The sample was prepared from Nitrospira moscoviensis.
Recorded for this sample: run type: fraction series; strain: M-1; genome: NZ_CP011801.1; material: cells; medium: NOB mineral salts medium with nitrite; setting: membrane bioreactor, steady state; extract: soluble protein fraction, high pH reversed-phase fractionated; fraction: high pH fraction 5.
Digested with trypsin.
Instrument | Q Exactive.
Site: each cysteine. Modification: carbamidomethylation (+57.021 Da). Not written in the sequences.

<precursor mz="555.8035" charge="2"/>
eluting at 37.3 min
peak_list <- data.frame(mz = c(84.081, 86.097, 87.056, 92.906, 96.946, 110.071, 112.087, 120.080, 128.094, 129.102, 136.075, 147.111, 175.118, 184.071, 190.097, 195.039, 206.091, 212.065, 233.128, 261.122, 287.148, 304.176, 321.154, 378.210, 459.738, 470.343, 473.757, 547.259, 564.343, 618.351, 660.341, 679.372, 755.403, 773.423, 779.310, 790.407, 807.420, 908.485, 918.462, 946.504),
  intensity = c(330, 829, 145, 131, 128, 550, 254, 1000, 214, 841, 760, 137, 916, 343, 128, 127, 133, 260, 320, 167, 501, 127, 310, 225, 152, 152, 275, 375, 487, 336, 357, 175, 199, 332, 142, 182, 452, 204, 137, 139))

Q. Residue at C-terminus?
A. Arginine, i.e. R.

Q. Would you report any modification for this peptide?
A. No.

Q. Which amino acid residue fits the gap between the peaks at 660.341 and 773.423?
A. Taking the difference yields 113.082, in agreement with leucine or isoleucine (L/I), residue mass 113.084.

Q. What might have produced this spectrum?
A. FRQDLLYR [firm]

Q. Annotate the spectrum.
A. immonium F at 120.080; y1 at 175.118; immonium L/I at 86.097; immonium Y at 136.075; b2-17 at 287.148; y4 at 564.343; y6 at 807.420; b4 at 547.259; b5 at 660.341; b6 at 773.423; y2-17 at 321.154; y7-17^2 at 473.757; immonium R-17 at 112.087; b6-18^2 at 378.210; b6-18 at 755.403; y6-17 at 790.407; y5 at 679.372; b7-18^2 at 459.738; y7-17 at 946.504; b7-18 at 918.462; b2 at 304.176

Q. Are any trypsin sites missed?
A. 1, located after R2.

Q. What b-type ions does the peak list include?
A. b2, b4, b5 and b6.